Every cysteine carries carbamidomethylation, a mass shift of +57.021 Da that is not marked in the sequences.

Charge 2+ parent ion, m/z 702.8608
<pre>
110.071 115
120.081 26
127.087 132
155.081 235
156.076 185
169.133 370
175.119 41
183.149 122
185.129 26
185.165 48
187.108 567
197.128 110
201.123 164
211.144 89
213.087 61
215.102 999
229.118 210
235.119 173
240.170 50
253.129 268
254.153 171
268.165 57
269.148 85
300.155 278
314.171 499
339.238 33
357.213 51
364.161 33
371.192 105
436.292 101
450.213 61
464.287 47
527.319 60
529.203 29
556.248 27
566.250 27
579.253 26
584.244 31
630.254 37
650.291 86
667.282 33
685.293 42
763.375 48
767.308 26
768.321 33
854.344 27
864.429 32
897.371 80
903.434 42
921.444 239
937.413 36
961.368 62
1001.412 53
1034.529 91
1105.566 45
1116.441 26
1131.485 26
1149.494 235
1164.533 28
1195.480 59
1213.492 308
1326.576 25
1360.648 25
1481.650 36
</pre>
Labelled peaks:
| m/z | ion |
|---|---|
| 175.119 | y1 |
| 450.213 | y4 |
| 579.253 | y5 |
| 650.291 | y6 |
| 763.375 | y7 |
| 864.429 | y8 |
| 921.444 | y9 |
| 1034.529 | y10 |
| 1105.566 | y11 |
| 229.118 | b2 |
| 300.155 | b3 |
| 371.192 | b4 |
| 903.434 | y9-18 |
| 201.123 | a2 |
Suggested sequence: DLAALGTIAEGMSR
Est. probability: 0.99
Molecular formula: C58H101N17O21S
Precursor error: -0.6 ppm
Share of listed intensity explained: 20%
Bond coverage: 10 of 13
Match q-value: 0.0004
Neutral mass: 1403.707 Da
Order not shown by the fragments: D1-L2, G11-S13

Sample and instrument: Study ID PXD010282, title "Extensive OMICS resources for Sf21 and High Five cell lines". Species in the dataset: Spodoptera frugiperda and Trichoplusia ni. Sample details: strain: Sf21; material: cells; extract: tryptic peptides, high pH reversed-phase prefractionated; method: MaxQuant Andromeda peak list, HCD FTMS. Digested with trypsin. Processing: isotope clusters collapsed and converted to charge 1; other peaks left as measured.